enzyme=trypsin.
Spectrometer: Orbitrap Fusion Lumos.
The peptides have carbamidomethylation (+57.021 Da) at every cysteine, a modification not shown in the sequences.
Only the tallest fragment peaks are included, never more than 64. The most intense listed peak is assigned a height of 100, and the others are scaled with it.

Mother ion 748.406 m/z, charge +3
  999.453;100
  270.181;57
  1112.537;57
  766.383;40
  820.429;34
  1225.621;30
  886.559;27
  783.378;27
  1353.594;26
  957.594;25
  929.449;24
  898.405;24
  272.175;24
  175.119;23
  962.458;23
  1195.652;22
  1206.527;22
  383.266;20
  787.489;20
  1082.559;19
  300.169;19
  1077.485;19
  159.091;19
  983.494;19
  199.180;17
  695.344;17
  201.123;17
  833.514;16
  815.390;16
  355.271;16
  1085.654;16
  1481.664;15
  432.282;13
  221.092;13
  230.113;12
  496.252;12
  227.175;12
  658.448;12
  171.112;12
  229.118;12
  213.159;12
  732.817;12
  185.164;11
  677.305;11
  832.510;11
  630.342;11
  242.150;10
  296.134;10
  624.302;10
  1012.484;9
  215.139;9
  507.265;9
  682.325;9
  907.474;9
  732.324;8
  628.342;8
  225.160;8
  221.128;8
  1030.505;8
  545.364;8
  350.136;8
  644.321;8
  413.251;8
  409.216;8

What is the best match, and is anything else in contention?
TGHLSQAAYTQQAVEILTALK, firm

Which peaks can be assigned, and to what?
766.383: b8; 886.559: y8; 957.594: y9; 929.449: b9; 787.489: y7; 983.494: b19-H2O^2+; 695.344: b7; 1085.654: y10; 432.282: y4; 496.252: b5; 658.448: y6; 296.134: b3; 624.302: b6; 1012.484: b10-H2O; 545.364: y5; 409.216: b4

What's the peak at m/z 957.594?
The signal at m/z 957.594 is annotated y9: the last 9 residues (AVEILTALK), charge 1+.